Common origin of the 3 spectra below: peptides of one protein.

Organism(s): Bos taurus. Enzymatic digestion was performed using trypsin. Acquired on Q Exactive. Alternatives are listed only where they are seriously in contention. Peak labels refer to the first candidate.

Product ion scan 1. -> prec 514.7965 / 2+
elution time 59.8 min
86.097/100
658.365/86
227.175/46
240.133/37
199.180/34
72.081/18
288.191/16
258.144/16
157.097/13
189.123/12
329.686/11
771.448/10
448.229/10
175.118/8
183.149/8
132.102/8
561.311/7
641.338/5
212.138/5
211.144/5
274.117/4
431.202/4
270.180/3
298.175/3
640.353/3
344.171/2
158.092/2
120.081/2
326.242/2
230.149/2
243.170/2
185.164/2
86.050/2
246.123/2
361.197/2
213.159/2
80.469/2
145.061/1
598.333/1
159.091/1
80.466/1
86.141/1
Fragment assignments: {"175.118": "y1+ +R", "361.197": "y2+ +W", "448.229": "y3+ +S", "561.311": "y4+ +I", "658.365": "y5+ +P", "329.686": "y5++", "771.448": "y6+ +L", "145.061": "b2+ +GS", "258.144": "b3+ +I", "158.092": "y1-NH3+", "344.171": "y2-NH3+", "431.202": "y3-NH3+", "640.353": "y5-H2O+", "641.338": "y5-NH3+", "240.133": "b3-H2O+", "230.149": "a3+", "183.149": "int. LP-CO", "199.180": "int. IL-CO", "211.144": "int. LP", "227.175": "int. IL", "246.123": "int. SW-CO", "274.117": "int. SW", "298.175": "int. PIS", "86.097": "imm. L/I", "159.091": "imm. W"}
Sequence: GSILPISWR
Confidence: very strong, 99%

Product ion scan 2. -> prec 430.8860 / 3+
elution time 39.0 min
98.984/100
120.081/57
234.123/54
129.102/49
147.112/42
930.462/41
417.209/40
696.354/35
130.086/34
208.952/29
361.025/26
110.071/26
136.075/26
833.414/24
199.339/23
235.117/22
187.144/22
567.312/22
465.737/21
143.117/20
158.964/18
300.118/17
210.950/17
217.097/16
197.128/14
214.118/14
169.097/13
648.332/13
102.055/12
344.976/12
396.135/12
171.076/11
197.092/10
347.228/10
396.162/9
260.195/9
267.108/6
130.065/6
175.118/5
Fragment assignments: {"147.112": "y1+ +K", "260.195": "y2+ +L", "347.228": "y3+ +S", "567.312": "y5+ +GY", "696.354": "y6+ +E", "833.414": "y7+ +H", "417.209": "y7++", "930.462": "y8+ +P", "465.737": "y8++", "214.118": "b2+ +VN", "129.102": "y1-H2O+", "130.086": "y1-NH3+", "197.092": "b2-NH3+", "235.117": "int. PH", "267.108": "int. HE", "102.055": "imm. E", "110.071": "imm. H", "120.081": "imm. F", "136.075": "imm. Y"}
Sequence: VNFPHEGYSLK
Confidence: very strong, 99%

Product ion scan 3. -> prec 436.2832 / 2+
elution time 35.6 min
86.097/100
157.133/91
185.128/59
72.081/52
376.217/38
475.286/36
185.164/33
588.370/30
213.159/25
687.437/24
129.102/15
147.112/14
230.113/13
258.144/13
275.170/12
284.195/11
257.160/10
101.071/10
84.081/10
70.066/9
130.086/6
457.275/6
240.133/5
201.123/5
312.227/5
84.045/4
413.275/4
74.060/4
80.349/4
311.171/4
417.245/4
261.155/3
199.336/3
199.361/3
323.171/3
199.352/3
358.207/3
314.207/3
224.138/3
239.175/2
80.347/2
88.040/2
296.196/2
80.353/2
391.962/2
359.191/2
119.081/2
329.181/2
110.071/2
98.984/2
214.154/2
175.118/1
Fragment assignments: {"147.112": "y1+ +K", "275.170": "y2+ +Q", "376.217": "y3+ +T", "475.286": "y4+ +V", "588.370": "y5+ +I", "687.437": "y6+ +V", "185.128": "b2+ +AL", "284.195": "b3+ +V", "129.102": "y1-H2O+", "130.086": "y1-NH3+", "257.160": "y2-H2O+", "258.144": "y2-NH3+", "358.207": "y3-H2O+", "359.191": "y3-NH3+", "457.275": "y4-H2O+", "157.133": "a2+", "185.164": "int. LV-CO", "201.123": "int. VT", "213.159": "int. LV", "230.113": "int. TQ", "296.196": "int. IVT-H2O", "311.171": "int. VTQ-H2O", "312.227": "int. VIV", "314.207": "int. IVT", "329.181": "int. VTQ", "413.275": "int. VIVT", "72.081": "imm. V", "74.060": "imm. T", "84.045": "imm. Q-NH3", "84.081": "imm. K-NH3", "86.097": "imm. L/I", "101.071": "imm. Q"}
Sequence: ALVIVTQK
Confidence: very strong, 99%

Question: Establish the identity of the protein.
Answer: SLAM family member 7 (SLAMF7, F1MIE5).

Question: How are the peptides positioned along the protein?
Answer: ALVIVTQK (70-77), VNFPHEGYSLK (83-93), GSILPISWR (179-187).

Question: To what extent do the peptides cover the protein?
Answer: The peptides cover 28 of the 336 residues, i.e. 8%.